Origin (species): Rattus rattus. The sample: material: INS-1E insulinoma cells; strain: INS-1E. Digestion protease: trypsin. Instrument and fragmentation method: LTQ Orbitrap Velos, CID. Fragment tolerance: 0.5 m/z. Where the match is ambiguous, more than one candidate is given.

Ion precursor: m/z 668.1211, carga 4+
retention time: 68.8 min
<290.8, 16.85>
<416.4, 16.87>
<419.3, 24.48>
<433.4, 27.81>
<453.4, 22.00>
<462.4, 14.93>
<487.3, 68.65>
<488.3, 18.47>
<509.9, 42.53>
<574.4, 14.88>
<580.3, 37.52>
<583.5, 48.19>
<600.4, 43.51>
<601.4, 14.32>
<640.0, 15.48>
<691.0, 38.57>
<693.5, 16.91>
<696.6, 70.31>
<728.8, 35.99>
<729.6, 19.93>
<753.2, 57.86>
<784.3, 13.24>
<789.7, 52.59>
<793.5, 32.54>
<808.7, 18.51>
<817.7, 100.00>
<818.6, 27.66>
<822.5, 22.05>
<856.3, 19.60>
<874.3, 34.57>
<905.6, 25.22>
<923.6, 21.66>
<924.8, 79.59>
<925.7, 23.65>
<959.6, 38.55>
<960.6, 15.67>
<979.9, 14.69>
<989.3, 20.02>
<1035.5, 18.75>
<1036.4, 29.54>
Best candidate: [iTRAQ8plex]-QM[Oxidation]LETLELK[iTRAQ8plex]DDEIAQLR [almost certain]
PTMs: an iTRAQ 8-plex tag on the N-terminus, oxidation on M2 and an iTRAQ 8-plex tag on K9 | Calculated mass: 2668.4567 Da | Precursor error: -0.5 ppm | Explained intensity: 67% | Observed mass: 2668.455 Da | Residues the ladder does not order: Q15-R17
Assignments: 817.7: y11^2 | 924.8: y13^2 | 696.6: y9^2 | 487.3: y4 | 753.2: y10^2 | 600.4: y5 | 959.6: y8 | 580.3: b2 | 874.3: y12^2 | 433.4: b1 | 905.6: b5-18 | 822.5: b4 | 923.6: b5 | 989.3: y14^2 | 729.6: y6 | 856.3: b9^2 | 1035.5: b12^2 | 808.7: y11-18^2 | 488.3: y4 isotope | 693.5: b3 | 416.4: y3 | 290.8: b2^2 | 960.6: y8 isotope | 640.0: b8^2 | 462.4: b5^2 | 601.4: y5 isotope